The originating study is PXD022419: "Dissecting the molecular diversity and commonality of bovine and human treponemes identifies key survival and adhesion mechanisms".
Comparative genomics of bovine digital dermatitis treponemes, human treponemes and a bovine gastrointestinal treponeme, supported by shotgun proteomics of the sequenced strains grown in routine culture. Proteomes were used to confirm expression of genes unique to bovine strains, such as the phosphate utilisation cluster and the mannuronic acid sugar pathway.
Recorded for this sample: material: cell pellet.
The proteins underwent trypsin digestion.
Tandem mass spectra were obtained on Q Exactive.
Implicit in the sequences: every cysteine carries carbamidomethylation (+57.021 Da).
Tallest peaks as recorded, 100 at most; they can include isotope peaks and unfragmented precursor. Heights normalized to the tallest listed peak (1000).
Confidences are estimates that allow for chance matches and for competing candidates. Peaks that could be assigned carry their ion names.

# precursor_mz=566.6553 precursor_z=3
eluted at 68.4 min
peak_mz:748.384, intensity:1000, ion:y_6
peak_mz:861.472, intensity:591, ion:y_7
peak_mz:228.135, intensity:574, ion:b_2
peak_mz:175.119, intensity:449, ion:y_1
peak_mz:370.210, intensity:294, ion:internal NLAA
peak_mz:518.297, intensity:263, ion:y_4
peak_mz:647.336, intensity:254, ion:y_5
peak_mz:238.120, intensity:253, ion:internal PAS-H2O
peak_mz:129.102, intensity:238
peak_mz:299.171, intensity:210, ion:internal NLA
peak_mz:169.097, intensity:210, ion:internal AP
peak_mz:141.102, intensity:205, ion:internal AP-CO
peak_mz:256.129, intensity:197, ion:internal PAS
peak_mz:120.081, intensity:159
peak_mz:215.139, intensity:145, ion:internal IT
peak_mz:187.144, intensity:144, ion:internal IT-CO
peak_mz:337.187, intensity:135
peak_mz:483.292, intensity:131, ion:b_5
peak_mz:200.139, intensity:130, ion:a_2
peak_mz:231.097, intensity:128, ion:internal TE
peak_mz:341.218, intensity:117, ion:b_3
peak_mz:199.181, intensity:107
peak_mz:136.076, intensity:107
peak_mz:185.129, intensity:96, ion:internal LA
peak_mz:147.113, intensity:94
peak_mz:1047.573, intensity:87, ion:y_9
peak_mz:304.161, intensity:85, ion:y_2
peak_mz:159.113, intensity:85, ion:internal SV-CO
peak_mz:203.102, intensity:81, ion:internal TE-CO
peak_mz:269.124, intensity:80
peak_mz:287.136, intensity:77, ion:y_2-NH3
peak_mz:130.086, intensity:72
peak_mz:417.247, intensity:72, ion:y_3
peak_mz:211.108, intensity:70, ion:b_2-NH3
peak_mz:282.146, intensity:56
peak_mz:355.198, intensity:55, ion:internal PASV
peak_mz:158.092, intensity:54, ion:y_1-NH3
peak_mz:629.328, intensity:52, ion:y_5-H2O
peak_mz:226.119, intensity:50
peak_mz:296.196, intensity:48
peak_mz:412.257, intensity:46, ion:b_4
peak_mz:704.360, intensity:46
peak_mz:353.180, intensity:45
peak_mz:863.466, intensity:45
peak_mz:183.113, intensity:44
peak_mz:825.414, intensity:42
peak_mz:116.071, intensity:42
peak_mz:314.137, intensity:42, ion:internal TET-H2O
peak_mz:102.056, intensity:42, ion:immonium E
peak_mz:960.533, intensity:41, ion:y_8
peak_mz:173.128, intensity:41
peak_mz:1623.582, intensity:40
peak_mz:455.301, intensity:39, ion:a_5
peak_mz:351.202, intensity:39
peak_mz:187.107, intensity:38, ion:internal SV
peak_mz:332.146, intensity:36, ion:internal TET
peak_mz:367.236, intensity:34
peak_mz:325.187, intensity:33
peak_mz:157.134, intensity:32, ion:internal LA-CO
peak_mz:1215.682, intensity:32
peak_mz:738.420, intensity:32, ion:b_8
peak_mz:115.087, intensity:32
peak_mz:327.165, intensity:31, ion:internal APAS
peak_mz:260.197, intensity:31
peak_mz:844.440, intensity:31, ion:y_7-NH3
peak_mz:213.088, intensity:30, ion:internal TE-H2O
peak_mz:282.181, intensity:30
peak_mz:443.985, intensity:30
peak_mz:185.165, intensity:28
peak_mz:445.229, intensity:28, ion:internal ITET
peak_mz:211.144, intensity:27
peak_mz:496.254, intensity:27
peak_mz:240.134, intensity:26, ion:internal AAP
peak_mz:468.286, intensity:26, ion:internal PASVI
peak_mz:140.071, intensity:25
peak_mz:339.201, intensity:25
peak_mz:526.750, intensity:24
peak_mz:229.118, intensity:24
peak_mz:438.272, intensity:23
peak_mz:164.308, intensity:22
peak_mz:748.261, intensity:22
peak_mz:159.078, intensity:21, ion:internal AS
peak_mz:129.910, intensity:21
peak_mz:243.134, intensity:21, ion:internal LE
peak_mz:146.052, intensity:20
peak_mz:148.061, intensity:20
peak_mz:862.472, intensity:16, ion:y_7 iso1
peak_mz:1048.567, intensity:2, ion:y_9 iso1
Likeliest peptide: INLAAPASVITETLER 0.99
Modifications: none | Bonds covered: 13 of 15 | From protein: cysteine-S-conjugate beta-lyase (HMPREF9195_01017, A0AA87TF61) | Residues whose order the peaks leave open: I1-N2, P6-A7